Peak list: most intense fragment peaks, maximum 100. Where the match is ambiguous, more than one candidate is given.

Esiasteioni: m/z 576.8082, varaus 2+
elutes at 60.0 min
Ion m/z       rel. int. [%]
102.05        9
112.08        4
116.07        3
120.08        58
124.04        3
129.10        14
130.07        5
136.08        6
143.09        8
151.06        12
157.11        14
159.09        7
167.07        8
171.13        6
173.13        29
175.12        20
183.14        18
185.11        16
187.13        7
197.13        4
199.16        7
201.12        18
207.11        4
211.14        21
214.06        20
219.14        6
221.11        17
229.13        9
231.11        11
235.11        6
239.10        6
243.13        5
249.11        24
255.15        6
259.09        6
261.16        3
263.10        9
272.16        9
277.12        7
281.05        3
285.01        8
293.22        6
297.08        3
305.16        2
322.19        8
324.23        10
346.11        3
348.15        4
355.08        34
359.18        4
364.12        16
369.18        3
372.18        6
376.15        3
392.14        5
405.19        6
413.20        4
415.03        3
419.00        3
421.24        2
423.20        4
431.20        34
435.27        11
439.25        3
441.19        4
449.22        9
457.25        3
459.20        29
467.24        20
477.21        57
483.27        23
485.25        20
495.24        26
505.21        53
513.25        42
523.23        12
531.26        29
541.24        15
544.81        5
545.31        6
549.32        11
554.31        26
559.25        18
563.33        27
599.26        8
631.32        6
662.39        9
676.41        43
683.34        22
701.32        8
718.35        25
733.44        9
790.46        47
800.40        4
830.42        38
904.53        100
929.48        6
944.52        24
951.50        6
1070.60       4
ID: TM(ox)DLLQLFR (confident, 99%)
Modified residues: oxidation on M2 | Chemical formula: C51H85N13O15S | Mass error: +0.8 ppm | Neutral mass: 1151.602 Da | Specificity: one end was not made by the enzyme
Fragment ions: 904.53 y_7, 120.08 imm F, 676.41 y_5, 563.33 y_4, 718.35 b_6, 175.12 y_1, 364.12 b_3, 157.11 y_1-H2O, 435.27 y_3, 322.19 y_2, 701.32 b_6-NH3, 545.31 p-CH4SO^2 iso1, 544.81 p-CH4SO^2, 376.15 int(M(ox)DL), 346.11 b_3-H2O, 305.16 y_2-NH3

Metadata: The digestion used trypsin.